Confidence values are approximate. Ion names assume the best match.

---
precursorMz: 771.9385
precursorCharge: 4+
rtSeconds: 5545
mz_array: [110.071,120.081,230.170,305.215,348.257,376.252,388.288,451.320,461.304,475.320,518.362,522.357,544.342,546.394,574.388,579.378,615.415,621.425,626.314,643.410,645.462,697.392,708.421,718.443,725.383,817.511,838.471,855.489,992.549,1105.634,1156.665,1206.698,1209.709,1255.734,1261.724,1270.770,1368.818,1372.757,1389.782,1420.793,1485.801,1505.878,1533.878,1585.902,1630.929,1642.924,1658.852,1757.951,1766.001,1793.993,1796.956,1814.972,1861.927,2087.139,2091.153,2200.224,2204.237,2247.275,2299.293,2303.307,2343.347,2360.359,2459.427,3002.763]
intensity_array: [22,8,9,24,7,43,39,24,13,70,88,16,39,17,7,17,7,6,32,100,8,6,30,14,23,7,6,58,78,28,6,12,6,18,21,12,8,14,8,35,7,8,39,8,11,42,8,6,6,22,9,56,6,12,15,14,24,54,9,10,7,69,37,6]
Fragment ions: y1 +K(tmtpro) 451.320, y2 +Q 579.378, y3 +E 708.421, y4 +F 855.489, y5 +H 992.549, y6 +I 1105.634, y8 +GV 1261.724, y9 +Q 1389.782, y11 +PV 1585.902, y12 +G 1642.924, y13 +D 1757.951, y14 +G 1814.972, y15 +K(tmtpro) 2247.275, y16 +L 2360.359, y17 +V 2459.427, b1 +(tmtpro)-A 376.252, b2 +V 475.320, b3 +C(triox) 626.314, b4 +V 725.383, b5 +L 838.471, b6 +K(tmtpro) 1270.770, y9-NH3 1372.757, y14-H2O 1796.956, y16-NH3 2343.347, a1 348.257, a4 697.392, internal LK(tmtpro) 546.394, internal VLK(tmtpro) 645.462, internal LK(tmtpro)GD 718.443, Imm-H 110.071, Imm-F 120.081, whole tag 305.215
Candidate: (tmtpro)-AVC(triox)VLK(tmtpro)GDGPVQGVIHFEQK(tmtpro) (prob. 90%)
Mods: a TMTpro tag on the N-terminus, trioxidation on C3, a TMTpro tag on K6 and a TMTpro tag on K20
Calculated monoisotopic mass: 3083.7259 Da
Precursor error: -0.3 ppm
Matched intensity: 58%
Cleavages seen: 17 of 19

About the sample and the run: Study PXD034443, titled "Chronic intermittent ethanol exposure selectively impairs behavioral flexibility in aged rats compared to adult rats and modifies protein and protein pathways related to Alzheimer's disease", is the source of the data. The sample under study is from Rattus norvegicus. Digestion of the proteins employed trypsin. Instrument of acquisition: Q Exactive HF.